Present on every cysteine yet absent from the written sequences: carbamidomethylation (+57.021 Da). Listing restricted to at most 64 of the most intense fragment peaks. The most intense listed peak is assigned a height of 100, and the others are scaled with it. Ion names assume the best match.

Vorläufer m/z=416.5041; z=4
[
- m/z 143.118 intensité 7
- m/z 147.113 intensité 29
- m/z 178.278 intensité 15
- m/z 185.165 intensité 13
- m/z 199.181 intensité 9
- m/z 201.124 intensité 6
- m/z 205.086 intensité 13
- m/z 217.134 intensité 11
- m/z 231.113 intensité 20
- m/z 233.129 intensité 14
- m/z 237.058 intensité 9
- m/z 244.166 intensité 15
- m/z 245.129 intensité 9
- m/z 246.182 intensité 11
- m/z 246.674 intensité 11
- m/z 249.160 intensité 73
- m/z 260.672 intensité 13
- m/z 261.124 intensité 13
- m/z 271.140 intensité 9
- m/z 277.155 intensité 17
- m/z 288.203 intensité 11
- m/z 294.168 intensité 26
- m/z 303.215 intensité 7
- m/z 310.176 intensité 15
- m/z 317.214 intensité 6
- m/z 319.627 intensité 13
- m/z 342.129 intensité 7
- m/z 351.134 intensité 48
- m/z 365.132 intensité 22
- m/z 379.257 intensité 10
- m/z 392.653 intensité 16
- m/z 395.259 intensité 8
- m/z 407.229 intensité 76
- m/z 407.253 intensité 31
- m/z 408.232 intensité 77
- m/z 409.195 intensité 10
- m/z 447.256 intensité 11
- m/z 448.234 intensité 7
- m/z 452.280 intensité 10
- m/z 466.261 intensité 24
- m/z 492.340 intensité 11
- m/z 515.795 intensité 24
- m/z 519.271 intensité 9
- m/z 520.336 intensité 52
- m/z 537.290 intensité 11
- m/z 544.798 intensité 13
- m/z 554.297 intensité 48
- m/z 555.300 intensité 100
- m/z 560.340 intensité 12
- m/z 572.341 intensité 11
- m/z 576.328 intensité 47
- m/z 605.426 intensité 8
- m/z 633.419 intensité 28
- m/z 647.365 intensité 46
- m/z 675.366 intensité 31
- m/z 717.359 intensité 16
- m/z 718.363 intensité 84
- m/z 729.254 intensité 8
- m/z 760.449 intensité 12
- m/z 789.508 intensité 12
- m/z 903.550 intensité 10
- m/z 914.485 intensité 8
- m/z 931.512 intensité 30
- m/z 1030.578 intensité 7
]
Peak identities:
mz,ion
147.113,y1 +K
303.215,y2 +R
576.328,y4 +CL
647.365,y5 +A
760.449,y6 +L
931.512,y8 +GN
466.261,y8++
1030.578,y9 +V
515.795,y9++
572.341,y10++ +I
294.168,b2 +RH
407.253,b3 +L
520.336,b4 +L
260.672,b4++
633.419,b5 +I
317.214,b5++
789.508,b7 +VG
395.259,b7++
903.550,b8 +N
452.280,b8++
914.485,y8-NH3
379.257,a3
492.340,a4
605.426,a5
271.140,internal VGN
Assignment: RHLLIVGNLACLRK
P(correct): 99%
Mods: only the fixed ones
Calculated monoisotopic mass: 1661.9875 Da
Matched intensity: 34%
Backbone bonds with an ion: 11 of 13
From protein: 5'-3' DNA helicase ZGRF1 (ZGRF1, Q86YA3)
Location: 2032-2045
Organism: Homo sapiens
Measured neutral mass: 1661.987 Da
Residues whose order the peaks leave open: R1-H2, C11-L12

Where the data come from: The study covers Homo sapiens and Mus musculus. Sample details: genotype: JMJD5 catalytically dead mutant. The peptides result from digestion with trypsin. Acquired on Orbitrap Fusion Lumos with HCD.